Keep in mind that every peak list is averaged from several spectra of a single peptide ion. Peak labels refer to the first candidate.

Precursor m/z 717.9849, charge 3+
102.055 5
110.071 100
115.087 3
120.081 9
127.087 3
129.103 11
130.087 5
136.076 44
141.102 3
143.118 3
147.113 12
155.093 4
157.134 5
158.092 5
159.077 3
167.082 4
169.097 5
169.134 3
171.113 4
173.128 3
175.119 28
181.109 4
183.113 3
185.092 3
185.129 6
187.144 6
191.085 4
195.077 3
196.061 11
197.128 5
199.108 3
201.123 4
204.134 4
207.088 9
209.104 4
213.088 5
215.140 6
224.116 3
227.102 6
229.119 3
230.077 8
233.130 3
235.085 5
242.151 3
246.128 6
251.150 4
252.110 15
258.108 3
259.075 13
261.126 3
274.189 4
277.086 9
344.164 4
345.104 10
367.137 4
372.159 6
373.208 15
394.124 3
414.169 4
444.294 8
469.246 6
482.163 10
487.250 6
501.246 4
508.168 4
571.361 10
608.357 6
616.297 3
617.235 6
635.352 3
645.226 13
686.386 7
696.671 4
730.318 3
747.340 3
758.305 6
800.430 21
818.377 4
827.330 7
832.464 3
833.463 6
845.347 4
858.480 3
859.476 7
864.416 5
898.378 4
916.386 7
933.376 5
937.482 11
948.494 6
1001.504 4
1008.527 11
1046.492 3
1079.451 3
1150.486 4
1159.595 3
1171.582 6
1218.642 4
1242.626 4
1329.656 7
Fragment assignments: y_1 +R (175.12), y_2 +V (274.19), y_5 +TM(+15.99)L (635.35), b_2 +HN (252.11), b_3 +D (367.14), b_4 +D (482.16), b_5 +Y (645.23), b_6 +L (758.31), b_7 +S (845.35), b_8 +A (916.39), b_9 +Y (1079.45), b_10 +A (1150.49), y_1-NH3 (158.09), y_5-CH4SO (571.36), y_6-CH4SO (686.39), b_2-NH3 (235.09), b_7-H2O (827.33), b_7-H2O^2+ (414.17), b_8-H2O (898.38), a_2 (224.12), a_5 (617.24), a_6 (730.32), int. NDD (345.10), int. DDY (394.12), int. NDDY (508.17), immonium H (110.07), immonium Y (136.08)
Top hit: HNDDYLSAYAHN(+0.98)DTM(+15.99)LVR
Match confidence: 99%
PTMs: deamidation on N12 and oxidation on M15
Elemental formula: C91H134N26O33S
Share of listed intensity explained: 44%
Bond coverage: 12 of 17
Residues the ladder does not order: H1-N2, H11-D13, T14-L16

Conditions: The analysed material came from Escherichia coli. MS/MS fragmentation: HCD.